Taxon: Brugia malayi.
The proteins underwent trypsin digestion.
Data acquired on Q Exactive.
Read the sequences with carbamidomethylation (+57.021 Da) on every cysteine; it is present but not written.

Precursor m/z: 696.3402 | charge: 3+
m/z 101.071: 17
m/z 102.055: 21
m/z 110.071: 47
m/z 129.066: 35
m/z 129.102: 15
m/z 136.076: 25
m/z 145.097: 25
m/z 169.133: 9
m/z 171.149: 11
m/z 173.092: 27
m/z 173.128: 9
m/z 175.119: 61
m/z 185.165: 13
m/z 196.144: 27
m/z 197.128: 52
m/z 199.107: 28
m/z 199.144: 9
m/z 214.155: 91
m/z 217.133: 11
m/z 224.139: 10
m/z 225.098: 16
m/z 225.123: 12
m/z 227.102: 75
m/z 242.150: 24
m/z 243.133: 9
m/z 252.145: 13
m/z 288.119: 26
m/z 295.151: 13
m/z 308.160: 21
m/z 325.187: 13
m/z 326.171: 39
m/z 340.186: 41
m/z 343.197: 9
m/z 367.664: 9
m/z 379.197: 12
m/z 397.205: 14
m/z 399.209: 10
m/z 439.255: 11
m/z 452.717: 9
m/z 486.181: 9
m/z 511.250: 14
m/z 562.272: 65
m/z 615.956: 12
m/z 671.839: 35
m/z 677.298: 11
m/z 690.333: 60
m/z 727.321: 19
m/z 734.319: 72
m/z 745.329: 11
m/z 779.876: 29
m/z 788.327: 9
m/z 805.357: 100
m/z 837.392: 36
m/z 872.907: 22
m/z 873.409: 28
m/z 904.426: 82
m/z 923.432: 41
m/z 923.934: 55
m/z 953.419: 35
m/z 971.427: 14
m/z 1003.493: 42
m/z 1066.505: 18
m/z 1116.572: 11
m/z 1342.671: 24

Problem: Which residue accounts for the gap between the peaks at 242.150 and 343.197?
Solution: Observed 101.047, residue mass 101.048, matched to threonine (T).

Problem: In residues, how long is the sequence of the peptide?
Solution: The peptide has 19 residues.

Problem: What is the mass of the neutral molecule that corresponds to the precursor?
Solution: The m/z less the proton mass (1.00728), all multiplied by 3, is 2085.999 Da.

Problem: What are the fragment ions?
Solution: {"175.119": "y1+ +R", "399.209": "y3+ +SH", "562.272": "y4+ +Y", "677.298": "y5+ +D", "734.319": "y6+ +G", "367.664": "y6++", "805.357": "y7+ +A", "904.426": "y8+ +V", "452.717": "y8++", "1003.493": "y9+ +V", "1116.572": "y10+ +L", "1342.671": "y12+ +PE", "671.839": "y12++", "779.876": "y14++ +SE", "837.392": "y15++ +D", "872.907": "y16++ +A", "923.432": "y17++ +T", "615.956": "y17+++", "242.150": "b2+ +QI", "343.197": "b3+ +T", "745.329": "b7+", "971.427": "b9+ +PE", "295.151": "y2-NH3+", "788.327": "y7-NH3+", "224.139": "b2-H2O+", "225.123": "b2-NH3+", "325.187": "b3-H2O+", "326.171": "b3-NH3+", "397.205": "b4-NH3+", "511.250": "b5-H2O+", "727.321": "b7-H2O+", "953.419": "b9-H2O+", "1066.505": "b10-H2O+", "101.071": "a1+", "214.155": "a2+", "690.333": "p-H2O+++", "129.066": "int(AG)", "145.097": "int(TA-CO)", "171.149": "int(VV-CO)", "173.092": "int(TA)", "199.107": "int(EP-CO)", "199.144": "int(VV)", "225.098": "int(SH)", "227.102": "int(EP)", "243.133": "int(EL)", "288.119": "int(TAD)", "340.186": "int(PEL)", "439.255": "int(PELV)", "102.055": "immonium E", "110.071": "immonium H", "136.076": "immonium Y", "873.409": "y16++ M+1", "923.934": "y17++ M+1"}

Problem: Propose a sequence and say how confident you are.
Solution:
1. QITADSEPELVVAGDYSHR: secure